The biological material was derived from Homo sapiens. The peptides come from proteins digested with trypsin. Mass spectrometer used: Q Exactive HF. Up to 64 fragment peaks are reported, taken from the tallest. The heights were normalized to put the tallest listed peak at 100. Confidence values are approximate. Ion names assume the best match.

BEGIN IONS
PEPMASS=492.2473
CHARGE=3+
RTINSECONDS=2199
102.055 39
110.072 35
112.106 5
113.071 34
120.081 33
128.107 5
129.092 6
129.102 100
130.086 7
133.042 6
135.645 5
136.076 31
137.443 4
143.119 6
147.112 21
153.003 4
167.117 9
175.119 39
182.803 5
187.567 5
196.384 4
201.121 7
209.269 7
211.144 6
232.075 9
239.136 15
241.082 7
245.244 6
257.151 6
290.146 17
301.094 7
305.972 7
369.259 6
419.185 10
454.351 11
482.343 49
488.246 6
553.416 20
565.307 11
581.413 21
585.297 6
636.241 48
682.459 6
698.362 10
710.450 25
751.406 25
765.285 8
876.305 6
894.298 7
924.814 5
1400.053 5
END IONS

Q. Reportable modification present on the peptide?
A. Yes, the peptide has carbamidomethylation on C9.

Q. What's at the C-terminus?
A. Arginine (R).

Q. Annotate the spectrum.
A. 175.119 -> y1 | 290.146 -> y2 | 419.185 -> y3 | 636.241 -> y5 | 765.285 -> y6 | 369.259 -> b3 | 482.343 -> b4 | 581.413 -> b5 | 710.450 -> b6 | 876.305 -> y7-H2O | 120.081 -> b2-NH3²⁺ | 454.351 -> a4 | 553.416 -> a5 | 682.459 -> a6 | 102.055 -> Imm-E | 133.042 -> Imm-C(cam)

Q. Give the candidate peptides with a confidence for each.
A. VRLLVEEGC[+57.0215]EDR
Assignment confidence: confident, 99%

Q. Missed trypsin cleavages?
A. 1, located after R2.

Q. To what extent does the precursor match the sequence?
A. Using the theoretical m/z of 492.2488, one obtains an error of -3.1 ppm.